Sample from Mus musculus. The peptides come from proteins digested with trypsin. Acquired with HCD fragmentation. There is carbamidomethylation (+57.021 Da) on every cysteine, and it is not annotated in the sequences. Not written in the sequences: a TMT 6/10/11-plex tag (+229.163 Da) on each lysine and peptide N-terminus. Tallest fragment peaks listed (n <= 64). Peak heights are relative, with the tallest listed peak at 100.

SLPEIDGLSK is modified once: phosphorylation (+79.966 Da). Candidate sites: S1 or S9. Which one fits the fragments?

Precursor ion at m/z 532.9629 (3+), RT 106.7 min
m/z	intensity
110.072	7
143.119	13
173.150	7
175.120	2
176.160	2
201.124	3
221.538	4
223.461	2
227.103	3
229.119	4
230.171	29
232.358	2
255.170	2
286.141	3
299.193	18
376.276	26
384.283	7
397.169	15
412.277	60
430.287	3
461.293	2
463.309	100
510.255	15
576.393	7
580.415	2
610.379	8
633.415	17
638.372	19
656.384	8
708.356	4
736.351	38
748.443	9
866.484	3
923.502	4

S1 carries the modification: S[Phospho]LPEIDGLSK. Take y2 at 463.309, y4 at 633.415 and b4 at 736.351: this evidence fits S1 and not S9.

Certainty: near certain
Matched peaks:
376.276: y1
463.309: y2
576.393: y3
633.415: y4
748.443: y5
397.169: b1
510.255: b2
736.351: b4
412.277: b2-H3PO4
638.372: b4-H3PO4
866.484: b6-H3PO4
923.502: b7-H3PO4
708.356: a4
201.124: internal-LS
227.103: internal-PE
229.119: internal-ID
286.141: internal-IDG
230.171: intact tag